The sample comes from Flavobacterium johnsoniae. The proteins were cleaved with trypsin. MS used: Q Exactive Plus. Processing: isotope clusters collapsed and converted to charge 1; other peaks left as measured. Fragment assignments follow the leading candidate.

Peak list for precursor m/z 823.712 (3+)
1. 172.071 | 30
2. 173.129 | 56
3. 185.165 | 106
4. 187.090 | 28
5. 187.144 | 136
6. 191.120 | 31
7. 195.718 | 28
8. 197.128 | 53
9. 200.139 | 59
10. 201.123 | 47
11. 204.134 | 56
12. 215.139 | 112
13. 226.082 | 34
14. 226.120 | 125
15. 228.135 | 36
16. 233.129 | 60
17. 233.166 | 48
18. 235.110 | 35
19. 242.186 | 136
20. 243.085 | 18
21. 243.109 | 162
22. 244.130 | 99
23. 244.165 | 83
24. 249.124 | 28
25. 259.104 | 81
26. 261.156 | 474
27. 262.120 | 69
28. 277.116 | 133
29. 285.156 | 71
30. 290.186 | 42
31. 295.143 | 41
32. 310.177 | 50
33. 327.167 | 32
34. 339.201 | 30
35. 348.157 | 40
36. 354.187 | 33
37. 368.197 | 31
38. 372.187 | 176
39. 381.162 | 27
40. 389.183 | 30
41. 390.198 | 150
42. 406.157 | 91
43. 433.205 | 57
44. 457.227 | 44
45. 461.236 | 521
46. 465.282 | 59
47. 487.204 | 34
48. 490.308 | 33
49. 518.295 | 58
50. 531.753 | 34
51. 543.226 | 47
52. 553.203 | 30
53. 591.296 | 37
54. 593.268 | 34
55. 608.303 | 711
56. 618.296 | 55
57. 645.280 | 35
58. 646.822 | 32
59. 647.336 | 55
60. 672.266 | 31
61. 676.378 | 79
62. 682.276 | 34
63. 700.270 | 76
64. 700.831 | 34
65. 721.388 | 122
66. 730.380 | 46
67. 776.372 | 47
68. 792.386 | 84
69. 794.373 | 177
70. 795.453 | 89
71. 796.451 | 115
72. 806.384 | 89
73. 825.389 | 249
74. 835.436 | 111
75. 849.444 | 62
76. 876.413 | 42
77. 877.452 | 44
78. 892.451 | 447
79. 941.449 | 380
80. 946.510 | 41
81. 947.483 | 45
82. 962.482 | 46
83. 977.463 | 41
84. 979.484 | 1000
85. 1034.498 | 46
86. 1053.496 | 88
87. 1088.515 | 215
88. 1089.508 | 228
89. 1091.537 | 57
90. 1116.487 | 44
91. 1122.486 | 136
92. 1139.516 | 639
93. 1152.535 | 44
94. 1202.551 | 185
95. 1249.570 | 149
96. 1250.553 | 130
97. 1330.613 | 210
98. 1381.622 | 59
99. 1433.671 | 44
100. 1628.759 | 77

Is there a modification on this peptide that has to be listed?
Yes, oxidation on M6 and carbamidomethylation on C11.

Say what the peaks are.
172.071 internal-GN; 187.090 y3-NH3++; 200.139 internal-NI-CO; 228.135 internal-NI; 242.186 b2+; 243.109 internal-NQ; 244.130 y2-NH3+; 249.124 internal-FE-CO; 259.104 internal-SGN; 261.156 y2+; 262.120 internal-FN; 277.116 internal-FE; 285.156 internal-GNI; 295.143 internal-FF; 348.157 internal-FAE; 372.187 y3-H2O+; 390.198 y3+; 406.157 internal-FEE; 461.236 y4+; 518.295 b4+; 593.268 b9-NH3++; 608.303 y5+; 647.336 b5+; 721.388 y6+; 730.380 b6-CH4SO+; 776.372 b6-H2O+; 794.373 b6+; 835.436 y7+; 892.451 y8+; 941.449 b7+; 979.484 y9+; 1088.515 b8+; 1122.486 y10-NH3+; 1139.516 y10+; 1202.551 b9+; 1249.570 y11-H2O+; 1250.553 y11-NH3+; 1330.613 b10+; 1381.622 y12+

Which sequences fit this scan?
* IKFEEM(ox)FFNQC(cam)SGNIFAENK (99%)

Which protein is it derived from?
T9SS C-terminal target domain-containing protein (SAMN05444388_104392, A0A1M5N246), residues 358 to 377.

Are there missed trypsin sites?
1 missed: after K2.

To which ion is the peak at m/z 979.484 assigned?
At m/z 979.484 the ion is y9+, which denotes the last 9 residues (SGNIFAENK), charge 1+.

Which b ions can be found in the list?
b2, b4, b5, b6, b7, b8, b9 and b10.